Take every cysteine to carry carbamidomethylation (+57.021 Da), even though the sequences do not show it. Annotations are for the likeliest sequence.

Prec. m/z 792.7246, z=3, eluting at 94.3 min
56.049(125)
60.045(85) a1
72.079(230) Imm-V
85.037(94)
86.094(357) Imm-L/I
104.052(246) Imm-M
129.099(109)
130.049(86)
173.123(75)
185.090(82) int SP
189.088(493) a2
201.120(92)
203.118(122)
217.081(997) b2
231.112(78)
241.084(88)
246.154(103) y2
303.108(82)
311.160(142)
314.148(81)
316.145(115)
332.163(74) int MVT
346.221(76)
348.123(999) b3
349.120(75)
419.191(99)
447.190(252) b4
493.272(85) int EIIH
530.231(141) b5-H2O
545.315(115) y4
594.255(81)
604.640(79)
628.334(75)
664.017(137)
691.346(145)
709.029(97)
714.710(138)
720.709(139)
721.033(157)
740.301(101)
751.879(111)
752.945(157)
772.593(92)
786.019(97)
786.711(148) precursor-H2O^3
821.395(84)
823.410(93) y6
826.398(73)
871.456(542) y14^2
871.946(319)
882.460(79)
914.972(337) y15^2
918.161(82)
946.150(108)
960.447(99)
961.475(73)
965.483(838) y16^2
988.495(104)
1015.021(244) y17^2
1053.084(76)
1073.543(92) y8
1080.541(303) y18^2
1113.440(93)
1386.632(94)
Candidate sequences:
* SEMVTSPSLEEIIHYDLWAR [90%]
Explained intensity: 61% | Cleavages seen: 9 of 19 | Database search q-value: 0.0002 | Measured neutral mass: 2375.152 Da

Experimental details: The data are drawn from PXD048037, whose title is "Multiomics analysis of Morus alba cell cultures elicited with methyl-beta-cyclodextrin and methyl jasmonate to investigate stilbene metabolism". Taxon: Morus alba. Sample conditions: material: suspension culture cells; extract: total protein, phenol extraction, tryptic digest; treatment: control (unelicited); time: 24 h. The digesting enzyme was trypsin. Mass spectrometer: 6550 iFunnel Q-TOF LC/MS. Fragmentation method: CID.